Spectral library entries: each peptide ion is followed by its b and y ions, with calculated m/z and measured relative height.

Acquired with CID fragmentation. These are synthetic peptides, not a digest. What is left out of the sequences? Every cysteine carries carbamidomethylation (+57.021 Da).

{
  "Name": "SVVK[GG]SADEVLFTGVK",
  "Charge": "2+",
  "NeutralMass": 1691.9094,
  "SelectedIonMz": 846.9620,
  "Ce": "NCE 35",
  "masses": [286.176, 303.203, 401.209, 404.250, 528.314, 551.319, 615.346, 645.340, 664.403, 686.383, 695.864, 704.378, 724.375, 753.912, 763.471, 773.909, 801.410, 803.446, 892.514, 930.453, 1007.541, 1029.521, 1078.578, 1142.605, 1165.610, 1289.674, 1390.721, 1407.748, 1506.816, 1546.811],
  "heights": [3, 5, 3, 12, 15, 26, 8, 2, 24, 8, 9, 66, 2, 94, 12, 2, 10, 3, 19, 4, 25, 11, 35, 14, 100, 10, 6, 11, 2, 4],
  "annotation": ["b3", "y3", "b7++", "y4", "b4", "y5", "b5", "b11++", "y6", "b6", "b12++", "y12++", "b13++", "y13++", "y7", "b14++", "b7", "y14++", "y8", "b8", "y9", "b9", "y10", "b10", "y11", "b11", "b12", "y12", "y13", "b14"]
}

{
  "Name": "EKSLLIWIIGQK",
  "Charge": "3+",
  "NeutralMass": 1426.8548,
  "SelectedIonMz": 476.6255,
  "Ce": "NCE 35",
  "masses": [147.113, 223.142, 258.145, 275.171, 279.684, 286.176, 332.193, 342.718, 372.724, 429.266, 435.758, 445.277, 458.261, 492.300, 542.350, 548.842, 558.361, 571.345, 577.353, 585.866, 641.382, 649.913, 684.429, 744.440, 857.524, 870.508, 983.592],
  "heights": [2, 5, 3, 4, 17, 2, 71, 23, 100, 22, 20, 69, 7, 42, 3, 27, 46, 16, 7, 8, 5, 3, 29, 45, 2, 13, 6],
  "annotation": ["y1", "y4++", "b2", "y2", "y5++", "b5++", "y3", "b6++", "y6++", "y7++", "b7++", "y4", "b4", "b8++", "y9++", "b9++", "y5", "b5", "b10++", "y10++", "b11++", "y11++", "b6", "y6", "y7", "b7", "b8"]
}

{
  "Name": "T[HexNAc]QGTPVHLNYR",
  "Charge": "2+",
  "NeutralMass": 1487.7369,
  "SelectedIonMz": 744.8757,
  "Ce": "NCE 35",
  "masses": [338.182, 351.688, 433.193, 449.748, 452.225, 500.272, 519.267, 528.783, 565.309, 591.262, 592.812, 657.820, 688.315, 702.368, 801.437, 898.489, 924.442, 999.537, 1037.526, 1056.558, 1151.569, 1314.632],
  "heights": [3, 2, 1, 6, 22, 8, 1, 31, 14, 11, 4, 3, 10, 39, 2, 100, 15, 6, 2, 42, 2, 2],
  "annotation": ["y2", "y5++", "b2", "y7++", "y3", "y8++", "b8++", "y9++", "y4", "b4", "y10++", "b10++", "b5", "y5", "y6", "y7", "b7", "y8", "b8", "y9", "b9", "b10"]
}

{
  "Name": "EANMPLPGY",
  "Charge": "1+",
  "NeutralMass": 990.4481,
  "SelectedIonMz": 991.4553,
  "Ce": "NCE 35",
  "masses": [315.130, 336.155, 446.170, 449.239, 543.223, 546.292, 656.307, 677.333, 753.360, 791.376, 810.381],
  "heights": [6, 51, 11, 3, 6, 100, 83, 17, 2, 8, 17],
  "annotation": ["b3", "y3", "b4", "y4", "b5", "y5", "b6", "y6", "b7", "y7", "b8"]
}

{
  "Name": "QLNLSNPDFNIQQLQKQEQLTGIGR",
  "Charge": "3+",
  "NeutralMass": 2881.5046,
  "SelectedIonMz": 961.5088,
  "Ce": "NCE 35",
  "masses": [356.193, 402.246, 469.277, 503.294, 556.309, 565.320, 616.378, 629.349, 670.352, 685.891, 744.436, 749.920, 813.950, 873.479, 882.432, 927.513, 941.495, 1001.537, 1058.561, 1107.087, 1129.632, 1164.109, 1190.616, 1207.625, 1241.140, 1257.691, 1264.167, 1321.188, 1384.686],
  "heights": [1, 2, 3, 2, 1, 3, 2, 2, 2, 1, 3, 1, 5, 3, 1, 6, 2, 16, 2, 100, 2, 36, 2, 50, 1, 2, 12, 29, 1],
  "annotation": ["b3", "y4", "b4", "y5", "b5", "y10++", "y6", "y11++", "b6", "y12++", "y7", "y13++", "y14++", "y8", "b8", "y16++", "b16++", "y9", "y18++", "y19++", "y10", "y20++", "b20++", "y21++", "b21++", "y11", "y22++", "y23++", "b12"]
}

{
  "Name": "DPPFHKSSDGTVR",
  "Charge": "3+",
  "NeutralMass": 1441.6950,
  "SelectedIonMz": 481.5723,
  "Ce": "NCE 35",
  "masses": [432.257, 448.717, 615.815],
  "heights": [14, 29, 100],
  "annotation": ["y4", "b8++", "y11++"]
}

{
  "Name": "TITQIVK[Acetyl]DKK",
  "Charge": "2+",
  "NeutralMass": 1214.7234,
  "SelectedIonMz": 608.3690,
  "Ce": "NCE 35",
  "masses": [215.139, 275.208, 316.187, 386.750, 390.235, 413.755, 444.245, 450.779, 501.303, 535.316, 557.329, 557.845, 560.340, 656.398, 659.409, 772.493, 826.503, 900.551, 941.530, 1001.599, 1069.625],
  "heights": [7, 25, 3, 1, 7, 5, 6, 2, 100, 2, 13, 3, 18, 5, 34, 24, 6, 12, 25, 40, 7],
  "annotation": ["b2", "y2", "b3", "y6++", "y3", "b7++", "b4", "y7++", "y8++", "b9++", "b5", "y9++", "y4", "b6", "y5", "y6", "b7", "y7", "b8", "y8", "b9"]
}

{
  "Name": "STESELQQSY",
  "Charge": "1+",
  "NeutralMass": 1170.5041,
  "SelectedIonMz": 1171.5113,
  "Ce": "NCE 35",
  "masses": [397.172, 525.230, 534.204, 638.314, 647.288, 767.357, 775.347, 854.389, 903.405, 983.432, 990.437],
  "heights": [4, 22, 10, 21, 30, 5, 59, 13, 100, 9, 99],
  "annotation": ["y3", "y4", "b5", "y5", "b6", "y6", "b7", "y7", "b8", "y8", "b9"]
}

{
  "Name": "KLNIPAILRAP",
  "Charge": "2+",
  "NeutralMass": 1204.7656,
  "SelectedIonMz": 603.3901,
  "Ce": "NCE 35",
  "masses": [242.186, 343.209, 356.229, 369.237, 425.779, 456.293, 469.313, 510.340, 539.343, 545.858, 566.366, 569.377, 637.403, 640.414, 737.467, 750.487, 850.551, 863.571, 964.594, 1077.678],
  "heights": [2, 2, 2, 2, 1, 4, 16, 4, 2, 8, 3, 3, 1, 4, 100, 2, 6, 2, 15, 9],
  "annotation": ["b2", "y3", "b3", "y7++", "y8++", "y4", "b4", "b9++", "y10++", "b10++", "b5", "y5", "b6", "y6", "y7", "b7", "y8", "b8", "y9", "y10"]
}

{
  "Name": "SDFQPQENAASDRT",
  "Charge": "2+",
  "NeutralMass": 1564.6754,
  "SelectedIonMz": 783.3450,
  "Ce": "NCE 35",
  "masses": [276.167, 350.135, 367.675, 391.194, 478.193, 549.263, 608.781, 620.300, 682.315, 703.305, 723.816, 734.343, 832.347, 863.385, 946.390, 991.444, 1017.427, 1088.464, 1175.496, 1216.555, 1290.523],
  "heights": [17, 11, 5, 4, 36, 14, 12, 8, 8, 3, 20, 13, 7, 9, 3, 4, 6, 100, 3, 3, 3],
  "annotation": ["y2", "b3", "y7++", "y3", "b4", "y5", "y11++", "y6", "y12++", "b6", "b13++", "y7", "b7", "y8", "b8", "y9", "b9", "b10", "b11", "y11", "b12"]
}